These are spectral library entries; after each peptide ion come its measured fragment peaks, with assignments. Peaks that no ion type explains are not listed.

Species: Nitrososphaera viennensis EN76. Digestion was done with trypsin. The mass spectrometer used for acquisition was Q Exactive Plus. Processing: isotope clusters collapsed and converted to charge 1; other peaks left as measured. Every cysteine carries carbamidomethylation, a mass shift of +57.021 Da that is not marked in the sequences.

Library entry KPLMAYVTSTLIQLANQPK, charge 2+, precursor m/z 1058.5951
1) 339.240 2 b3+
2) 413.221 1 int(PLMA)
3) 470.278 3 b4+
4) 541.316 3 b5+
5) 557.304 2 y5+
6) 704.383 3 b6+
7) 798.447 3 y7+
8) 803.448 6 b7+
9) 904.489 2 b8+
10) 911.533 2 y8+
11) 1049.596 1 parent-H2O++
12) 1313.741 4 y12+
13) 1318.747 2 b12+
14) 1412.817 4 y13+
15) 1446.807 1 b13+
16) 1575.892 5 y14+
17) 1646.913 2 y15+
18) 1777.957 2 y16+
19) 1873.023 2 b17+
20) 2116.186 100 parent+
Estimated probability: 99%

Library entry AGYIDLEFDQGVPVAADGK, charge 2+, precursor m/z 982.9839
1) 136.076 31 Y immonium
2) 197.128 3 int(VP)
3) 204.134 12 y2+
4) 229.118 3 int(ID)
5) 268.165 3 int(PVA)
6) 292.129 27 b3+
7) 319.161 14 y3+
8) 339.203 3 int(PVAA)
9) 357.177 3 int(VAAD)
10) 358.160 4 int(DLE)
11) 377.218 8 a4+
12) 390.198 14 y4+
13) 392.182 5 int(YID)
14) 405.214 4 b4+
15) 449.204 4 int(GYID)
16) 454.229 13 int(PVAAD)
17) 461.236 26 y5+
18) 492.245 4 a5+
19) 502.232 6 b5-H2O+
20) 520.241 15 b5+
21) 605.333 3 a6+
22) 633.323 4 b6+
23) 639.346 5 y7-H2O+
24) 657.357 100 y7+
25) 756.426 5 y8+
26) 762.367 6 b7+
27) 813.445 14 y9+
28) 924.480 7 y10-NH3+
29) 941.504 6 y10+
30) 1056.531 13 y11+
31) 1203.600 19 y12+
32) 1209.542 4 b11+
33) 1332.644 15 y13+
34) 1445.728 6 y14+
35) 1560.754 10 y15+
Estimated probability: 99%